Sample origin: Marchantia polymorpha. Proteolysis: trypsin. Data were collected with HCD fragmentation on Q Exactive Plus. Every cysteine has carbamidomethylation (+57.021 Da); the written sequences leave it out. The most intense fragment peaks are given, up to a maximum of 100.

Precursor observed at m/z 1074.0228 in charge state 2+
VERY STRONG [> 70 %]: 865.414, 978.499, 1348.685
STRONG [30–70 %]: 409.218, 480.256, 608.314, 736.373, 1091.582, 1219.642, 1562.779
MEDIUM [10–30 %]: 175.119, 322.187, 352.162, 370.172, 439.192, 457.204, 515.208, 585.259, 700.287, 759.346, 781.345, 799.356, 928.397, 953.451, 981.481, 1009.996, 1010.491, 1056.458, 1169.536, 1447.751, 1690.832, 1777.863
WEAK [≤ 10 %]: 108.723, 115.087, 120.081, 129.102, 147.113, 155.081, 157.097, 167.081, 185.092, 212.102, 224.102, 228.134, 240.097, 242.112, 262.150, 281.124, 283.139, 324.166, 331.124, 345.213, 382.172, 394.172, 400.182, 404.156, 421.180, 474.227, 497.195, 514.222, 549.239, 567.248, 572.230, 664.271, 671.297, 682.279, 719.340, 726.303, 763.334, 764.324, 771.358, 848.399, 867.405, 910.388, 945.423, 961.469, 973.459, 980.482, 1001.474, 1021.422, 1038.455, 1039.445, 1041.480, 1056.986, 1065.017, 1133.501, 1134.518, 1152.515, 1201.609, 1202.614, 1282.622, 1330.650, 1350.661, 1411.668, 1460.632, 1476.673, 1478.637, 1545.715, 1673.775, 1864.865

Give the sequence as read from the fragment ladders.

The 2+ precursor at m/z 1074.0228 corresponds to a neutral mass of 2146.031 Da.

y series, C-terminal end first, starting from the mass of water plus a proton (19.018):
y1 175.119: +156.101 = R
y2 322.187: +147.068 = F
y3 409.218: +87.031 = S
y4 480.256: +71.038 = A
y5 608.314: +128.058 = Q
y6 736.373: +128.059 = Q
y7 865.414: +129.041 = E
y8 978.499: +113.085 = L/I
y9 1091.582: +113.083 = L/I
y10 1219.642: +128.060 = Q
y11 1348.685: +129.043 = E
y12 1447.751: +99.066 = V
y13 1562.779: +115.028 = D
y14 1690.832: +128.053 = Q
y15 1777.863: +87.031 = S
Gap from the last y ion to MH+: 369.18 = a gap of unknown composition

b ladder (N-terminus first), start = proton (1.007):
b? 283.139: +282.132 = a gap of unknown composition
b? 370.172: +87.033 = S
b? 457.204: +87.032 = S
b? 585.259: +128.055 = Q
b? 700.287: +115.028 = D
b? 799.356: +99.069 = V
b? 928.397: +129.041 = E
b? 1056.458: +128.061 = Q
b? 1169.536: +113.078 = L/I
b? 1282.622: +113.086 = L/I
b? 1411.668: +129.046 = E

Putting the steps together: [282.132 Da]SSQDVEQLLEQQASFR. This is not a full sequence. Mass does not tell L from I, so L stands for either.

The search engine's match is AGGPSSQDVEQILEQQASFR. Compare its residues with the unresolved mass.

AGGP weighs 282.133, for the gap of 282.132.
The peptide's calculated mass is 2146.029 Da.

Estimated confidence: very strong
Explained peaks:
  175.119 y1
  322.187 y2
  409.218 y3
  480.256 y4
  608.314 y5
  736.373 y6
  865.414 y7
  978.499 y8
  1091.582 y9
  1219.642 y10
  1348.685 y11
  1447.751 y12
  1562.779 y13
  1690.832 y14
  1777.863 y15
  981.481 y17++
  1009.996 y18++
  283.139 b4
  370.172 b5
  457.204 b6
  585.259 b7
  700.287 b8
  799.356 b9
  928.397 b10
  1056.458 b11
  1169.536 b12
  1282.622 b13
  1411.668 b14
  719.340 y6-NH3
  961.469 y8-NH3
  1202.614 y10-NH3
  1001.474 y18-NH3++
  352.162 b5-H2O
  439.192 b6-H2O
  567.248 b7-H2O
  682.279 b8-H2O
  781.345 b9-H2O
  910.388 b10-H2O
  1038.455 b11-H2O
  1152.515 b12-NH3
  771.358 a9
  1065.017 precursor-H2O++
  155.081 int GP
  157.097 int PS-CO
  167.081 int PS-H2O
  185.092 int PS
  212.102 int GGP
  224.102 int GPS-H2O
  242.112 int GPS
  331.124 int SQD
  400.182 int PSSQ
  515.208 int PSSQD
  120.081 imm. F
  1010.491 y18++ isotope